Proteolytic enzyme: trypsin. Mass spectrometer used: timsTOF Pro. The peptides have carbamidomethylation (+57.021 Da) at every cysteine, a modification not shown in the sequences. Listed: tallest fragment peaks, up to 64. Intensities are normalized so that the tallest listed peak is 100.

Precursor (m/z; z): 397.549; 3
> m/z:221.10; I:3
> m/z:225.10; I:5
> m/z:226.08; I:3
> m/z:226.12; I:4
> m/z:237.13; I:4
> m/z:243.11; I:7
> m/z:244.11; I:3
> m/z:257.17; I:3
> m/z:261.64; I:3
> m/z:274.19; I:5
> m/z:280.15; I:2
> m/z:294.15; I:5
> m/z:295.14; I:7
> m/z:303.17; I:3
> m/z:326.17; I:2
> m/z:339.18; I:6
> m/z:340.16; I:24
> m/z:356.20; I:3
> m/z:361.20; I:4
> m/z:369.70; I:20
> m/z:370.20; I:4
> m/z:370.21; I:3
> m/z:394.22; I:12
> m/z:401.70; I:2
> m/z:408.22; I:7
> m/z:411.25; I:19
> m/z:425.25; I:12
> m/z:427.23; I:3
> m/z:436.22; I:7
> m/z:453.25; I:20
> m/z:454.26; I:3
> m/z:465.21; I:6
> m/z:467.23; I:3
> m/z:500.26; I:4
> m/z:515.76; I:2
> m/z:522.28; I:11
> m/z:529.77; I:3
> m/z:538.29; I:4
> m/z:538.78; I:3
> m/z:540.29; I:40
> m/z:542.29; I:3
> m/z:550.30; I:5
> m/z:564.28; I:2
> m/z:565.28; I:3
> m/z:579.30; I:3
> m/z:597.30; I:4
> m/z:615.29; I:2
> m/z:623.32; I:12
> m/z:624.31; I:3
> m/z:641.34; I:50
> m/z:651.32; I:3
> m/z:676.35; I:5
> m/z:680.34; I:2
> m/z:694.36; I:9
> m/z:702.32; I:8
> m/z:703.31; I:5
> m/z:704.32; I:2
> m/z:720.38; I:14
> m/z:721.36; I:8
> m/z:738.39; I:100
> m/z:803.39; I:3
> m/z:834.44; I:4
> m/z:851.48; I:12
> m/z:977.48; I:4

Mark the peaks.
738.39 -> y6, 641.34 -> y5, 540.29 -> y4, 340.16 -> b3, 453.25 -> b4, 369.70 -> y6(2+), 411.25 -> y3, 720.38 -> y6-18, 394.22 -> y3-17, 623.32 -> y5-18, 851.48 -> y7, 425.25 -> a4, 522.28 -> y4-18, 721.36 -> y6-17, 243.11 -> internal QN, 436.22 -> b4-17, 465.21 -> internal PTEH, 274.19 -> y2, 550.30 -> b5, 226.12 -> b2, 834.44 -> y7-17, 500.26 -> b9-17(2+), 538.29 -> y9-18(2+), 257.17 -> y2-17, 467.23 -> internal TEHV, 261.64 -> y4-18(2+), 538.78 -> y9-17(2+), 624.31 -> y5-17, 564.28 -> internal PTEHV

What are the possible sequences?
{"PQNIPTEHVR": "99%"}

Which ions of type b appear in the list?
b2, b3, b4 and b5.